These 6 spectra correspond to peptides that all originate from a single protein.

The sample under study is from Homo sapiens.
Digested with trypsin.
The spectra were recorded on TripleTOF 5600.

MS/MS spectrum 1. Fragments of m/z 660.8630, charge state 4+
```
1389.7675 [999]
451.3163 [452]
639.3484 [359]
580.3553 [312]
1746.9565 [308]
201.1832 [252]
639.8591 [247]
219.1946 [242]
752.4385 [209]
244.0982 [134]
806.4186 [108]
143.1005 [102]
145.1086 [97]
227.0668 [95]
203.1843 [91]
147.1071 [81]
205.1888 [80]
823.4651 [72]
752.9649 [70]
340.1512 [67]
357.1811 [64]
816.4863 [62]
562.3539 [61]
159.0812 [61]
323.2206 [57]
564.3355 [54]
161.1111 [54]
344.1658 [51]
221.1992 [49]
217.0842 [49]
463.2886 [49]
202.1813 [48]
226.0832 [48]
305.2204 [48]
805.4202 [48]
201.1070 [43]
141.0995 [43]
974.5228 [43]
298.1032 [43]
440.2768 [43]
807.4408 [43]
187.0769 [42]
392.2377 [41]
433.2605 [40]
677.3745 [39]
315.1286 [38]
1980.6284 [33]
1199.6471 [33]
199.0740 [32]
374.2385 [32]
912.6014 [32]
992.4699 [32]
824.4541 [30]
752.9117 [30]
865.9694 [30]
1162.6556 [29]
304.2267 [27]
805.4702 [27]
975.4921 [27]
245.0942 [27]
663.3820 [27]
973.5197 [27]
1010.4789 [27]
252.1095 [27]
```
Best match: (+304.21)-SATVTRLEDLLQDAQDEK(+304.21) (0.99)
Matched peaks: 315.13 int. QDA, 392.24 b1, 451.32 y1, 463.29 b2, 562.35 y2-H2O, 564.34 b3, 580.36 y2, 639.35 b9^2+, 663.38 b4, 677.37 y3-H2O, 752.44 b11^2+, 805.42 y4-H2O, 806.42 y4-NH3, 807.44 b12-H2O^2+, 973.52 b15^2+, 992.47 y6-NH3, 1162.66 b8, 1746.96 b13

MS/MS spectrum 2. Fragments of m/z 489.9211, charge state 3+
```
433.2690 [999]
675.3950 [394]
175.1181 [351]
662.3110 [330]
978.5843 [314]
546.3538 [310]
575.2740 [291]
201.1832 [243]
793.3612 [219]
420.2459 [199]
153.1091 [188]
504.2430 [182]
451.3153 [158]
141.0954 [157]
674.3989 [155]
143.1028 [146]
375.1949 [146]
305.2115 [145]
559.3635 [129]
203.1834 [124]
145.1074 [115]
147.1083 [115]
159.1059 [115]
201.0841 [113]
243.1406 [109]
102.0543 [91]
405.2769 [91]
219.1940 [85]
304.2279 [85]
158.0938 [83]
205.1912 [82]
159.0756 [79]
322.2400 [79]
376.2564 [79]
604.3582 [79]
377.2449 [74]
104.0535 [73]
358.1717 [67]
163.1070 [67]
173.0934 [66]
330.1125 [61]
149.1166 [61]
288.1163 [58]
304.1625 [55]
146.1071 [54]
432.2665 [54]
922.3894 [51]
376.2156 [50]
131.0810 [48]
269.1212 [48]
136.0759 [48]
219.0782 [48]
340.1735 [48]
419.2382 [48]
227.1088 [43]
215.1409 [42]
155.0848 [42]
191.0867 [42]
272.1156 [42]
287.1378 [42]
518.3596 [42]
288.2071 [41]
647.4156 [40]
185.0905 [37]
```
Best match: (+304.21)-QLEMSAEAER (0.99)
Matched peaks: 102.05 imm E, 104.05 imm M, 131.08 int. SA-CO, 158.09 y1-NH3, 159.08 int. SA, 175.12 y1, 201.08 int. AE, 219.08 int. MS, 287.14 y2-NH3, 288.12 int. SAE, 304.16 y2, 305.21 whole tag, 358.17 y3-NH3, 375.19 y3, 405.28 a1, 433.27 b1, 504.24 y4, 518.36 a2, 546.35 b2, 575.27 y5, 662.31 y6, 675.40 b3, 793.36 y7, 922.39 y8

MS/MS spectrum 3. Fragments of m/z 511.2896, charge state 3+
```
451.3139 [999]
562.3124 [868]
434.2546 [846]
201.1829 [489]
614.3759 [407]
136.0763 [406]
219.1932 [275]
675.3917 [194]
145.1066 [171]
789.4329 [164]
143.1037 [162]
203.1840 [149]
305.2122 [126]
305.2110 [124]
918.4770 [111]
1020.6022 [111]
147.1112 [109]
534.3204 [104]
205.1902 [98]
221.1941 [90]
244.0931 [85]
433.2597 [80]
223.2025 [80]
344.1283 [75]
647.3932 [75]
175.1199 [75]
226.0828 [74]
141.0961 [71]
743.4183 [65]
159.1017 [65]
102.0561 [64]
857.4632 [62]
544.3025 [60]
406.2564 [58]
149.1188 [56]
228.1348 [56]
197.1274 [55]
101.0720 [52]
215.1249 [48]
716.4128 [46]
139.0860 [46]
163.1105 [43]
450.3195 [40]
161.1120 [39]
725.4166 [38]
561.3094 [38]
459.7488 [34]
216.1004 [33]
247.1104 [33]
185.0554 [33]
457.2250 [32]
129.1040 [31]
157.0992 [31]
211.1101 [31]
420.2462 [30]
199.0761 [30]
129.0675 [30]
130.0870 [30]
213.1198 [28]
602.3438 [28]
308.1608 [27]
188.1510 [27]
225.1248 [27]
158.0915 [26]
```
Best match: (+304.21)-EQLNEYK(+304.21) (0.99)
Matched peaks: 136.08 imm Y, 226.08 int. NE-H2O, 228.13 int. LN, 244.09 int. NE, 305.21 whole tag, 406.26 a1, 434.25 b1, 451.31 y1, 534.32 a2, 544.30 b2-H2O, 562.31 b2, 614.38 y2, 647.39 a3, 675.39 b3, 743.42 y3, 789.43 b4, 857.46 y4, 918.48 b5

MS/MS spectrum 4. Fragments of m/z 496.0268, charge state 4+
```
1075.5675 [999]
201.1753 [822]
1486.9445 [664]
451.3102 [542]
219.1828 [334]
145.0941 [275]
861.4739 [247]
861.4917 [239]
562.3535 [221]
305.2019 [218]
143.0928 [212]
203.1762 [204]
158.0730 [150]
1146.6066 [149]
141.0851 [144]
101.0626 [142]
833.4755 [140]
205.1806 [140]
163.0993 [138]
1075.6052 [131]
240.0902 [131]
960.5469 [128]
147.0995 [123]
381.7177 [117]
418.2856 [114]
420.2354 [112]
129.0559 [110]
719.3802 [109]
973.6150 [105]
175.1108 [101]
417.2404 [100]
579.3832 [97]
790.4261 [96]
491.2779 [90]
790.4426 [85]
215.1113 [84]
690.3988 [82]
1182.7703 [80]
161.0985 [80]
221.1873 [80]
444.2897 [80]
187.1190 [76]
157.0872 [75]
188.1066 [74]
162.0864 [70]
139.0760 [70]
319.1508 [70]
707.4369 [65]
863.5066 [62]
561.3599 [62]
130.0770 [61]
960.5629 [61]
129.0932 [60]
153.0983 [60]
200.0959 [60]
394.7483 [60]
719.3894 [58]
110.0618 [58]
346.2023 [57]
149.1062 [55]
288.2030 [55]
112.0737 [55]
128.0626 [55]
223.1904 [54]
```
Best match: (+304.21)-REEAAVDAQQQK(+304.21) (0.99)
Matched peaks: 451.31 y1, 562.35 a2, 579.38 y2, 690.40 y3-NH3, 707.44 y3, 719.39 b3, 790.44 b4, 833.48 a5, 861.47 b5, 960.55 b6, 1075.57 b7, 1146.61 b8

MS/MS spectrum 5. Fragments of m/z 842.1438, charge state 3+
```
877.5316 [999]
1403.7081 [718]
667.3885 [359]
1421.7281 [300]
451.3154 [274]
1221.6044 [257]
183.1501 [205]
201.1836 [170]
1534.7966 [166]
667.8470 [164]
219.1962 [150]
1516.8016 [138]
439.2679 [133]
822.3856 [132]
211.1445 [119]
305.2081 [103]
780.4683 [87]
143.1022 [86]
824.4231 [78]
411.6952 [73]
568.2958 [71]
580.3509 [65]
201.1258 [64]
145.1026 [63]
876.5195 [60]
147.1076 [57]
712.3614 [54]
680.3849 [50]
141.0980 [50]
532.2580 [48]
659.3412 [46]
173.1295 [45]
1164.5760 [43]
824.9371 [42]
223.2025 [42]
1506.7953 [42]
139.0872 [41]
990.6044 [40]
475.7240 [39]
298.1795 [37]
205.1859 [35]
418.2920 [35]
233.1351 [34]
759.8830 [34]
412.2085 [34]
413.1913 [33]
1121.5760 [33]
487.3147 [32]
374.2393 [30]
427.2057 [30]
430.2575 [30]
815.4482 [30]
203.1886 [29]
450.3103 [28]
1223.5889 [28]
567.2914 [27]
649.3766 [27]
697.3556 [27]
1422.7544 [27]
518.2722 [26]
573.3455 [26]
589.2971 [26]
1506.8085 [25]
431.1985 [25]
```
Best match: (+304.21)-C(+45.99)RPDQLTGLSLLPLSEK(+304.21) (0.99)
Matched peaks: 183.15 int. LP-CO, 211.14 int. LP, 305.21 whole tag, 411.70 b4^2+, 430.26 y5-H2O^2+, 439.27 y5^2+, 451.32 y1, 475.72 b5^2+, 532.26 b6^2+, 580.35 y2, 649.38 y3-H2O, 659.34 b9-NH3^2+, 667.39 y3, 667.85 b9^2+, 780.47 y4, 815.45 b12-H2O^2+, 822.39 b4, 877.53 y5, 990.60 y6, 1164.58 b7, 1221.60 b8, 1403.71 b10-H2O, 1421.73 b10, 1506.80 a11, 1516.80 b11-H2O, 1534.80 b11

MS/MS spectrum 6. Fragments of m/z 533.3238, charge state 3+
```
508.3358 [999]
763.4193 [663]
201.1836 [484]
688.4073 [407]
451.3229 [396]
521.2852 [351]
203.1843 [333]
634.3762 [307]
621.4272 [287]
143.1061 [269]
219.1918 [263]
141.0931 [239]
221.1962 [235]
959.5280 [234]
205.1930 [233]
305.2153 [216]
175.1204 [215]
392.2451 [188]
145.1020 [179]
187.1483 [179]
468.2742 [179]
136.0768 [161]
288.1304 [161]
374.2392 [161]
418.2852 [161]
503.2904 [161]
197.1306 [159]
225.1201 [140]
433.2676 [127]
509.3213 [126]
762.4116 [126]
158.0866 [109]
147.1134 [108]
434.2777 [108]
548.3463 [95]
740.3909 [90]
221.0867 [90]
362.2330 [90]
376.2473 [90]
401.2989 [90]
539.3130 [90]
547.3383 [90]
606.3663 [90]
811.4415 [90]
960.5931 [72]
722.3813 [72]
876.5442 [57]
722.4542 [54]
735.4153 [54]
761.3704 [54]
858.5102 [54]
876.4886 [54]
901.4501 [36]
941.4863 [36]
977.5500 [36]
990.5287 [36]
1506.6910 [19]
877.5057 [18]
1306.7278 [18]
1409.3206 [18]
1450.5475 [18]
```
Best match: (+304.21)-SELELTLGK(+304.21) (0.99)
Matched peaks: 305.22 whole tag, 392.25 b1, 418.29 y5^2+, 451.32 y1, 508.34 y2, 521.29 b2, 606.37 a3, 621.43 y3, 634.38 b3, 763.42 b4, 876.49 b5, 959.53 b6-H2O, 977.55 b6

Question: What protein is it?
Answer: Plectin (PLEC, Q15149).